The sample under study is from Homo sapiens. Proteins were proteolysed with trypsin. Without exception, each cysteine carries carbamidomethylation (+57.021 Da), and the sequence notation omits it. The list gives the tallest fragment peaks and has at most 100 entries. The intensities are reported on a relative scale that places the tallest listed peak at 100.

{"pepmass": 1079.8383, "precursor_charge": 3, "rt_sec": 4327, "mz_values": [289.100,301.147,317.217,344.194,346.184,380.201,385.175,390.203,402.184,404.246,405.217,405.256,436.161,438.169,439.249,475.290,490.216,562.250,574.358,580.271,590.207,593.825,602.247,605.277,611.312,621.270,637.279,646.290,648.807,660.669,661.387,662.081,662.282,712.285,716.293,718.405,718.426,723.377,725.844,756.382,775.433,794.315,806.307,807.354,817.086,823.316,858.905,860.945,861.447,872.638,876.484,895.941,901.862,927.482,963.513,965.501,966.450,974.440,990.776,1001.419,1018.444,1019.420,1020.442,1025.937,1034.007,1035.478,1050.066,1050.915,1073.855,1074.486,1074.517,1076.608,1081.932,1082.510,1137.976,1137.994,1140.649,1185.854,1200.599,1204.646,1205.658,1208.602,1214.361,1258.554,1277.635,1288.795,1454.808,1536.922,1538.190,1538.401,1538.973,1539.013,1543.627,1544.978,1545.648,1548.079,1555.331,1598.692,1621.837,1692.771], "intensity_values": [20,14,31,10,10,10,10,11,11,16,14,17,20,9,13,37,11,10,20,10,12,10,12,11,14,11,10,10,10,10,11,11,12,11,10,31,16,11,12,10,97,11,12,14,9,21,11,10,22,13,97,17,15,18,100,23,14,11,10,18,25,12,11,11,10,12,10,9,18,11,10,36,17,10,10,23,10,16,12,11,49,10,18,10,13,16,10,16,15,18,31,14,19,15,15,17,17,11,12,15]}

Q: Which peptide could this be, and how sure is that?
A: FNVGEDCPVFDGLFEFCQLSTGGSVASAVK
P(correct): 0.99
Other candidates: -

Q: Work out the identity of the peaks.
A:
ion	m/z
y11	963.513
y10	876.484
y9	775.433
y5	475.290
y12	1076.608
y3	317.217
y8	718.405
b9	1018.444
y6	574.358
b9-NH3	1001.419
y4	404.246
b6	662.282
y7	661.387
int. LFE	390.203
y13	1204.646
int. CQL	402.184
y13-H2O++	593.825
y23++	1208.602
y15++	756.382

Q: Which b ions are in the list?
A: b6 and b9.

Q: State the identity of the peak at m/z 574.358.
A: At m/z 574.358 the ion is y6, which denotes the last 6 residues (VASAVK), charge 1+.